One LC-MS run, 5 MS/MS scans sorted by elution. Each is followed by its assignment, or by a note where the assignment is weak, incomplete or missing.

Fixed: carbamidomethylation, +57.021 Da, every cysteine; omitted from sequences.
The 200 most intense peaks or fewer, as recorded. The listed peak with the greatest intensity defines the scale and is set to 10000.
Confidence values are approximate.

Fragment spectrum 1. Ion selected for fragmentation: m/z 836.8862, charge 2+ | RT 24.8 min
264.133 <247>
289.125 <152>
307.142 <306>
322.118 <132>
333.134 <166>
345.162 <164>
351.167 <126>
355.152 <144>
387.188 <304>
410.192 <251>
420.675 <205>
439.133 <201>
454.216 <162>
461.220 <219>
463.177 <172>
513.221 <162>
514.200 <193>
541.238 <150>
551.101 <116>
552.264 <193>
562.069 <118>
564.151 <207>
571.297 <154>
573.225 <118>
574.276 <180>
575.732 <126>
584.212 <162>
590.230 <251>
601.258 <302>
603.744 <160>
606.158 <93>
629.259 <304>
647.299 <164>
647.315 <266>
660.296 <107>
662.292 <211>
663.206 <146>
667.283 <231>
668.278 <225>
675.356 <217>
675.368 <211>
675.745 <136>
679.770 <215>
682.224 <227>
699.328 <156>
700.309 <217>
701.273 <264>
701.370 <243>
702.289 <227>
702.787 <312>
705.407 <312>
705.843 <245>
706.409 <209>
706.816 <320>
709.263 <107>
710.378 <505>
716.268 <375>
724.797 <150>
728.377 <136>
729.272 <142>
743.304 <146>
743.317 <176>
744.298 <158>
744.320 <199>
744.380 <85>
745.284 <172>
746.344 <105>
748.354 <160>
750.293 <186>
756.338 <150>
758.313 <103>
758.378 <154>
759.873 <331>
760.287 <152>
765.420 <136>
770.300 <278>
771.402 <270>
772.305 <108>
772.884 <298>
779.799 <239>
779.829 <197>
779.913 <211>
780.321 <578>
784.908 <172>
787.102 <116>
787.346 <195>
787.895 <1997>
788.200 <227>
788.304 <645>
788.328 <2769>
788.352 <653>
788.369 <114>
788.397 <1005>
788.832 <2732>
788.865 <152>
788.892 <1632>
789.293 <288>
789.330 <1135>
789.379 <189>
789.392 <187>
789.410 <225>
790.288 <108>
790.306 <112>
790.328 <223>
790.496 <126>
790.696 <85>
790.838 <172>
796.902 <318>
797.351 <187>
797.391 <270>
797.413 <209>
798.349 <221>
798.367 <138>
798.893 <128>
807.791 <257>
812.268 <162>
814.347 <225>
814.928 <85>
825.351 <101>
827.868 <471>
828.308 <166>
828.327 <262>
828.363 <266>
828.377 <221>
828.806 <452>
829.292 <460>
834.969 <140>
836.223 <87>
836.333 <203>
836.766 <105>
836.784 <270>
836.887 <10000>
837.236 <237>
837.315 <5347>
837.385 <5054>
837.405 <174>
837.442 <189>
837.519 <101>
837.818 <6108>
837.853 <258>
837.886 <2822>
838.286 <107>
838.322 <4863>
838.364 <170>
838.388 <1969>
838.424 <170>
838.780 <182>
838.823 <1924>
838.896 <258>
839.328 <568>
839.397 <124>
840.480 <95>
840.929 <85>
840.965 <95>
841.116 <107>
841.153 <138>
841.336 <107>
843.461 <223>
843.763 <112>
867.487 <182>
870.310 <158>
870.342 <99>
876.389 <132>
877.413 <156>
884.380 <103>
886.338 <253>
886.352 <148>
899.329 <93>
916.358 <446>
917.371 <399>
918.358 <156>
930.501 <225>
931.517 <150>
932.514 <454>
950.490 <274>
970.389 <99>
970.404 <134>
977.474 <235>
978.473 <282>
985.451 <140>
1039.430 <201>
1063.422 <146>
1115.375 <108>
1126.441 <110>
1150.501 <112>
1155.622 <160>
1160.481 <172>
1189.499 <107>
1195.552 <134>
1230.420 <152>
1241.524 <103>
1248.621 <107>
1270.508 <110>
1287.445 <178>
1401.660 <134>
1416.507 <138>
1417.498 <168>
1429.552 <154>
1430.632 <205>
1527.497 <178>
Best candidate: S[Phospho]RTASLTSAASVDGNR (0.50) / SRTAS[Phospho]LTSAASVDGNR (0.25) / SRT[Phospho]ASLTSAASVDGNR (0.10) / another sequence or form (0.15)
Ions assigned under the best match:
647.315 y6+
789.379 y8+
977.474 y10+
1248.621 y13+
797.351 b7+
884.380 b8+
744.380 y15-H2O++
780.321 b7-NH3+
1195.552 b12-NH3+
787.895 precursor-H3PO4++
827.868 precursor-H2O++
836.887 precursor++
828.363 precursor-H2O++ M+1
837.385 precursor++ M+1
978.473 y10+ M+1

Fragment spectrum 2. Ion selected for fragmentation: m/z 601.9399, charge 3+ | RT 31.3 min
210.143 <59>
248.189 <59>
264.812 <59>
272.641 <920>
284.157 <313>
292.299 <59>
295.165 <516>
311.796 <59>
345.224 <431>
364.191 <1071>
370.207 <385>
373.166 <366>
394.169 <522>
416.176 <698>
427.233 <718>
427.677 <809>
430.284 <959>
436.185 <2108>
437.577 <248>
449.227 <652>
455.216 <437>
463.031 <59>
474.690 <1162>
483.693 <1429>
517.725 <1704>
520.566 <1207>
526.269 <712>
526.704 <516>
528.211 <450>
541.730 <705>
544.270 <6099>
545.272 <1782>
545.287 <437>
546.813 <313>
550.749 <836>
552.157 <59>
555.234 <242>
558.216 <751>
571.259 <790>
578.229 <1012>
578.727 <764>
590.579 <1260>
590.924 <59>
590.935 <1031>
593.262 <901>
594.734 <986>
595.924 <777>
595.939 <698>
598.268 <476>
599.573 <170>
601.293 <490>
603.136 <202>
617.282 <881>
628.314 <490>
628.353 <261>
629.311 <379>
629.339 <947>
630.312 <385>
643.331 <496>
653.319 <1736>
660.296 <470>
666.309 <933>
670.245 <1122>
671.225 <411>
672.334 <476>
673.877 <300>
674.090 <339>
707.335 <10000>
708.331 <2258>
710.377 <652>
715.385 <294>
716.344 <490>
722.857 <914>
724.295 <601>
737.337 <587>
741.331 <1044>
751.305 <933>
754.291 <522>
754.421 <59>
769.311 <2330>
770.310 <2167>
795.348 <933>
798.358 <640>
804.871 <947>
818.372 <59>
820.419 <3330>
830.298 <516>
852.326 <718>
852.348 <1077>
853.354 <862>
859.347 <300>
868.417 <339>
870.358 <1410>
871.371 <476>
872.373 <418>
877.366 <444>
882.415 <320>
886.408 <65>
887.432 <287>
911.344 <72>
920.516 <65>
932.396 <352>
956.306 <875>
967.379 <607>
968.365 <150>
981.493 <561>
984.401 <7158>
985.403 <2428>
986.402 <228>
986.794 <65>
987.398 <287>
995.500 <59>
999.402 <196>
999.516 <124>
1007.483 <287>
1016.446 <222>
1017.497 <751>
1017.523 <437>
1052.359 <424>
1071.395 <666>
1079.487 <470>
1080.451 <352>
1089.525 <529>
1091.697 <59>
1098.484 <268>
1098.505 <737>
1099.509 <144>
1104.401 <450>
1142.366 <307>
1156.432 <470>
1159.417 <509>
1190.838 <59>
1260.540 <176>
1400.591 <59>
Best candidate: KTS[Phospho]ASDVTNIYPGDAGK (0.40) / KTSAS[Phospho]DVTNIYPGDAGK (0.35) / KT[Phospho]SASDVTNIYPGDAGK (0.20)
Ions assigned under the best match:
544.270 y6+
272.641 y6++
707.335 y7+
820.419 y8+
670.245 b6+
769.311 b7+
870.358 b8+
984.401 b9+
1260.540 b11+
1017.497 y10-H2O+
370.207 b4-H3PO4+
751.305 b7-H2O+
852.348 b8-H2O+
967.379 b9-NH3+
999.516 b10-H3PO4+
1080.451 b10-NH3+
630.312 b12-H3PO4++
716.344 b14-H3PO4++
595.939 precursor-H2O+++
545.272 y6+ M+1
770.310 b7+ M+1
853.354 b8-H2O+ M+1
985.403 b9+ M+1
986.402 b9+ M+2

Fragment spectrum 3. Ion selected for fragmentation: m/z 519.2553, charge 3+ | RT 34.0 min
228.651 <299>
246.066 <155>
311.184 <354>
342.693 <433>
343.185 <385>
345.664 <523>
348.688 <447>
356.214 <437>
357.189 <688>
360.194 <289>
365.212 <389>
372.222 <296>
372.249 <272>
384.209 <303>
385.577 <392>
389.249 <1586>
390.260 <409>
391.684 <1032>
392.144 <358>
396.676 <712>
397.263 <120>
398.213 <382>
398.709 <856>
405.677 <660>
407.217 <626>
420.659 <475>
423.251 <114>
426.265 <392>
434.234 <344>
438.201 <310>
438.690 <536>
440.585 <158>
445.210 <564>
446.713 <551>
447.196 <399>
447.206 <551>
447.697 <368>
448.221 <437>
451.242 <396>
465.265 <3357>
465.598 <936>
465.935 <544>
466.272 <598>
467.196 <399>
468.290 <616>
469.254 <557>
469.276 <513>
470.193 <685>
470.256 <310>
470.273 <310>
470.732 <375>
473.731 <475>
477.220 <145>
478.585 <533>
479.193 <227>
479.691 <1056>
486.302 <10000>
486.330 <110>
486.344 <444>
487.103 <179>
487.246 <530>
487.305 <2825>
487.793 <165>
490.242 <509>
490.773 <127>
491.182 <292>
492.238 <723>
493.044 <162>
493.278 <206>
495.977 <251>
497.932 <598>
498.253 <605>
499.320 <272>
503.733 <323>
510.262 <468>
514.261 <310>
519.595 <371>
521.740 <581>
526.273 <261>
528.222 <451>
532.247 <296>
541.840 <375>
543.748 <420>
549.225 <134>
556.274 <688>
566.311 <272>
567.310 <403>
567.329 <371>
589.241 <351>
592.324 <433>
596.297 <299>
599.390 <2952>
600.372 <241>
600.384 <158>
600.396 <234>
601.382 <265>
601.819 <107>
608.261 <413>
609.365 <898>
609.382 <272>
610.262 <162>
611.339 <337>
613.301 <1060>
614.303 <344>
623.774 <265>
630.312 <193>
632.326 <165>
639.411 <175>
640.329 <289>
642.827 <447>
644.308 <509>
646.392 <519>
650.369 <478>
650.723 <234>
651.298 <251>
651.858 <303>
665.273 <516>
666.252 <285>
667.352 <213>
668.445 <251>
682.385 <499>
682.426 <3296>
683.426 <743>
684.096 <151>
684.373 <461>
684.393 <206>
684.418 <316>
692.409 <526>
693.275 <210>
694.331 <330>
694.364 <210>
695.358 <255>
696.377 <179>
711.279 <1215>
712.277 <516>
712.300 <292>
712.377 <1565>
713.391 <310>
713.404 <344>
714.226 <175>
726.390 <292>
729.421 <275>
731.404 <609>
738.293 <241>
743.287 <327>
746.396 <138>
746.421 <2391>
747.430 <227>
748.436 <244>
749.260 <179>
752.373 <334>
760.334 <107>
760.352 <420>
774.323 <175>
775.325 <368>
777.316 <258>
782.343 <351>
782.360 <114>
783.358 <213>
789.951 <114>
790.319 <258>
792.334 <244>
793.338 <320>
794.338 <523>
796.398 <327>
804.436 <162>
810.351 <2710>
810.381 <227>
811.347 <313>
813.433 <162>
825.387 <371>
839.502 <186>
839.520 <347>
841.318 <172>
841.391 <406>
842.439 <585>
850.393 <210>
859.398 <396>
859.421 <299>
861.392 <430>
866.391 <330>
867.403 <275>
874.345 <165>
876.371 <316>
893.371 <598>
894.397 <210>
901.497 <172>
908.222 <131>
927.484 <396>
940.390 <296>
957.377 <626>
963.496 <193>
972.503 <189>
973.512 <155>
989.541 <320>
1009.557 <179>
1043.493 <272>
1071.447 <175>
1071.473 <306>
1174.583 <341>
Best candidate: RKS[Phospho]DSGVM[Oxidation]LPTLR (0.90) / RKSDS[Phospho]GVM[Oxidation]LPTLR (0.10)
Ions assigned under the best match:
389.249 y3+
486.302 y4+
599.390 y5+
746.421 y6+
423.251 y7++
989.541 y9+
711.279 b6+
810.351 b7+
405.677 b7++
957.377 b8+
479.193 b8++
372.222 y3-NH3+
468.290 y4-H2O+
469.276 y4-NH3+
682.426 y6-CH4SO+
469.254 b4-H3PO4+
613.301 b6-H3PO4+
693.275 b6-H2O+
712.377 b7-H3PO4+
792.334 b7-H2O+
396.676 b7-H2O++
859.398 b8-H3PO4+
470.193 b8-H2O++
360.194 VM[Oxidation]L internal
470.256 b4-H3PO4+ M+1
600.396 y5+ M+1
614.303 b6-H3PO4+ M+1
683.426 y6-CH4SO+ M+1
712.277 b6+ M+1
747.430 y6+ M+1

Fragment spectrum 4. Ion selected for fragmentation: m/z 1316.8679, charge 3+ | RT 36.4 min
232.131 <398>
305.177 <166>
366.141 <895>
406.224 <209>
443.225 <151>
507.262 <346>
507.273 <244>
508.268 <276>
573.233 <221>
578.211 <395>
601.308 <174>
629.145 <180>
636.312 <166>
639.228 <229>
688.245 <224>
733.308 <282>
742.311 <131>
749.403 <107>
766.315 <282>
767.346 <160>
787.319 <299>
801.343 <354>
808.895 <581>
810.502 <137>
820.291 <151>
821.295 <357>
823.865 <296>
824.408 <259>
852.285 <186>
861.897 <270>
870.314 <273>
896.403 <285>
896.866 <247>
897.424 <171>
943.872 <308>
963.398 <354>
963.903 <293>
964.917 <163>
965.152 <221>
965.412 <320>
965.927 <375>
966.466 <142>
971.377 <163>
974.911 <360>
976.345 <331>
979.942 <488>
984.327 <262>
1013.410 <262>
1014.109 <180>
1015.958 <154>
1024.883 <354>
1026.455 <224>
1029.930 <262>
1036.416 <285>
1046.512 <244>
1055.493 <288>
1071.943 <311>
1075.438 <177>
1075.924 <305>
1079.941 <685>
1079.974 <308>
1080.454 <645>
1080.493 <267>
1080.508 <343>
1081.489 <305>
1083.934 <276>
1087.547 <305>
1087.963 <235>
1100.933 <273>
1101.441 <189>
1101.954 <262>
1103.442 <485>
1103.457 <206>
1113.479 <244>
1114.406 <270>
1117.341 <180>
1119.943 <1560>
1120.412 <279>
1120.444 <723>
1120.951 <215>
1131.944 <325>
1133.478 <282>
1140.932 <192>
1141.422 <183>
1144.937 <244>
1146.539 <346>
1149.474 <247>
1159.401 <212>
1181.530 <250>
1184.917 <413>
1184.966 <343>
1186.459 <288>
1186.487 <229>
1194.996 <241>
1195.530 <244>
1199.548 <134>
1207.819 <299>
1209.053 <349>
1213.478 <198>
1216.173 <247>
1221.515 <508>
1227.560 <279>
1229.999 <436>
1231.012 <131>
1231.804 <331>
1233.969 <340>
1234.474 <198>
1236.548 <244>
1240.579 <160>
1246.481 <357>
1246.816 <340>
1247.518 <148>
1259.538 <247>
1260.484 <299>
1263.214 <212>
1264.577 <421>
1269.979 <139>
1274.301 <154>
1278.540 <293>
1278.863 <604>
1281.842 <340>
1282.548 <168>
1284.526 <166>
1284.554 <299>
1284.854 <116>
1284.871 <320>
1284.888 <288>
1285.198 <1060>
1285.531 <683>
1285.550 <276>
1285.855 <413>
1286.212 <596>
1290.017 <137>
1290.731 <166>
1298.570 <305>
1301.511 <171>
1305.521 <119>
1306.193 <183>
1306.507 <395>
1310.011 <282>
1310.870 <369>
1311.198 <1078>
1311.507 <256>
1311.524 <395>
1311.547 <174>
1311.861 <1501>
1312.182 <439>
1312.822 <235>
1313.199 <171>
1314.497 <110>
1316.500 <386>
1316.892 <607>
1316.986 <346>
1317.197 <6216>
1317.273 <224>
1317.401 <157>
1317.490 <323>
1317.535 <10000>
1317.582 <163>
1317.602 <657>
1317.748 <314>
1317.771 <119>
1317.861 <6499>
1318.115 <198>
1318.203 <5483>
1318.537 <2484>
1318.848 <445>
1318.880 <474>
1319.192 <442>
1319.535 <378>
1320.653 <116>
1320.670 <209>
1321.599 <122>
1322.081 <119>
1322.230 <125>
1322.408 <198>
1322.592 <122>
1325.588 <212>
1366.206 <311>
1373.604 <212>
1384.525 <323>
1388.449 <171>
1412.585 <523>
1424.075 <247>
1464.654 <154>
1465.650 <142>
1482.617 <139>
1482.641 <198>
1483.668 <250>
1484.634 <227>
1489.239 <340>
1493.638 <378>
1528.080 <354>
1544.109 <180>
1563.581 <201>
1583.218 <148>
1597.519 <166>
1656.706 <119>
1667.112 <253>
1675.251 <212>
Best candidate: T[Phospho]INNQHSVESQDNDQPDYDSVASDEDTDLETTASK (0.40) / TINNQHS[Phospho]VESQDNDQPDYDSVASDEDTDLETTASK (0.15) / another sequence or form (0.45)
Ions assigned under the best match:
305.177 y3+
406.224 y4+
507.273 y5+
636.312 y6+
749.403 y7+
1080.508 y10+
1482.641 y14+
1079.974 y20++
1103.442 b9+
1140.932 b19++
1233.969 b21++
733.308 y14-NH3++
965.412 y18-NH3++
1301.511 b11-NH3+
1131.944 b19-H2O++
1184.966 b21-H3PO4++
1260.484 b22-H2O++
1310.870 precursor-H2O+++
1311.198 precursor-NH3+++
1234.474 b21++ M+1
1311.524 precursor-NH3+++ M+1
1311.861 precursor-NH3+++ M+2

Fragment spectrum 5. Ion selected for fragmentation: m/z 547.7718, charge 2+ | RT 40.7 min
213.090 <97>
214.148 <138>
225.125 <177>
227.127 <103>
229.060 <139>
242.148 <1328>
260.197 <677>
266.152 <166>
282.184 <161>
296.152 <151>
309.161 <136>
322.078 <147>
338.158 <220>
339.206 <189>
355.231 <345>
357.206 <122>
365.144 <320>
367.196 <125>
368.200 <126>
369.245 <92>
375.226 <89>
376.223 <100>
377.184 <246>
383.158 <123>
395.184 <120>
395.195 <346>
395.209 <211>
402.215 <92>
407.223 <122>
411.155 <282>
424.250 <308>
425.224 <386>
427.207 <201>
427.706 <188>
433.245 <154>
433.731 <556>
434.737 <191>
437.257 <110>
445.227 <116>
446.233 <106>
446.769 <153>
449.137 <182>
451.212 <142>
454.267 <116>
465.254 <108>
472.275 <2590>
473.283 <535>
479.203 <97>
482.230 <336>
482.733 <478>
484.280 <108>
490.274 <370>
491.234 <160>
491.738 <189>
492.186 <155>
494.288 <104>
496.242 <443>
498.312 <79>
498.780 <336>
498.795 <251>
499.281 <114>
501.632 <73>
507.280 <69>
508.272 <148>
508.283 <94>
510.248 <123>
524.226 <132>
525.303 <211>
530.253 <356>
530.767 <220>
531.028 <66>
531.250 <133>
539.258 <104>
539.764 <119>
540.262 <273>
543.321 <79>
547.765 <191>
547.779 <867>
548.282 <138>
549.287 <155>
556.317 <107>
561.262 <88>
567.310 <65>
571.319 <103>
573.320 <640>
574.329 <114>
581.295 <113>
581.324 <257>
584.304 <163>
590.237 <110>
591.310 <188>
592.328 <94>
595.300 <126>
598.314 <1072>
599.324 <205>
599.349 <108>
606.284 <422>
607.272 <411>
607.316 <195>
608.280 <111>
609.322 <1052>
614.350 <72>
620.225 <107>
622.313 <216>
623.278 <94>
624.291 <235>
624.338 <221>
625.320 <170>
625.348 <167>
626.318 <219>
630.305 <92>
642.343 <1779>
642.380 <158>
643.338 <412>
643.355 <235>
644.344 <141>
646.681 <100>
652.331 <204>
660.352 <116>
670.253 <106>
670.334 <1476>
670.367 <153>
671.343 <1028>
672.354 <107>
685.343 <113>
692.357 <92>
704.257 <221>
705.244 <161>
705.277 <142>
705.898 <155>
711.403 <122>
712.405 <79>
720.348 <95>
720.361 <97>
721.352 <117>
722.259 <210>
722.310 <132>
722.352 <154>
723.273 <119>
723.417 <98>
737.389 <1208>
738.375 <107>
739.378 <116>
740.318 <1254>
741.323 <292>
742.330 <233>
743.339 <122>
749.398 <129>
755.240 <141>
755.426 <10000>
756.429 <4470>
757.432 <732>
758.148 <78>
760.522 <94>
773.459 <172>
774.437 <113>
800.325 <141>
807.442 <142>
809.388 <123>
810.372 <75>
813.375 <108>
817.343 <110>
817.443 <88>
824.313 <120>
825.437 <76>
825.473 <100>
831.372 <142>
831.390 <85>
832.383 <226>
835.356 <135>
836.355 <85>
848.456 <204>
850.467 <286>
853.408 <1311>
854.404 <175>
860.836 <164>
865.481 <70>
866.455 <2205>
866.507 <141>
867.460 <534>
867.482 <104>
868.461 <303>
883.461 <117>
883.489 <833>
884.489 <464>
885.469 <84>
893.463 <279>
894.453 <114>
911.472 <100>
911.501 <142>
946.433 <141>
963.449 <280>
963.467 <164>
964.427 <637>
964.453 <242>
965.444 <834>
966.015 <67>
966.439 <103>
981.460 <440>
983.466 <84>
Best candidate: LQIS[Phospho]TPDIK (0.98)
Ions assigned:
260.197 y2+
375.226 y3+
472.275 y4+
573.320 y5+
740.318 y6+
853.408 y7+
427.207 y7++
981.460 y8+
491.234 y8++
242.148 b2+
355.231 b3+
623.278 b5+
835.356 b7+
357.206 y3-H2O+
454.267 y4-H2O+
642.343 y6-H3PO4+
722.310 y6-H2O+
755.426 y7-H3PO4+
883.489 y8-H3PO4+
963.449 y8-H2O+
964.427 y8-NH3+
482.230 y8-H2O++
225.125 b2-NH3+
424.250 b4-H3PO4+
525.303 b5-H3PO4+
737.389 b7-H3PO4+
817.343 b7-H2O+
850.467 b8-H3PO4+
498.795 precursor-H3PO4++
539.258 precursor-NH3++
547.779 precursor++
427.706 y7++ M+1
491.738 y8++ M+1
539.764 precursor-NH3++ M+1
548.282 precursor++ M+1
574.329 y5+ M+1
741.323 y6+ M+1
742.330 y6+ M+2
743.339 y6+ M+3
756.429 y7-H3PO4+ M+1
757.432 y7-H3PO4+ M+2
836.355 b7+ M+1
884.489 y8-H3PO4+ M+1
964.453 y8-H2O+ M+1

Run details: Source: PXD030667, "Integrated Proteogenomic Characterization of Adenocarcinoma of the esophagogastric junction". The specimen is from Homo sapiens. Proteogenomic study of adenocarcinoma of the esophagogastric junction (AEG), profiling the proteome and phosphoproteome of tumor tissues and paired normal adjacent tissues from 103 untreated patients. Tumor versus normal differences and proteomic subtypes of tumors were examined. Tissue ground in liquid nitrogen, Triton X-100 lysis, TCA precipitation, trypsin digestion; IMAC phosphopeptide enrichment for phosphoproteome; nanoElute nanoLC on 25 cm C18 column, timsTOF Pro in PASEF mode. Digestion of the proteins employed trypsin.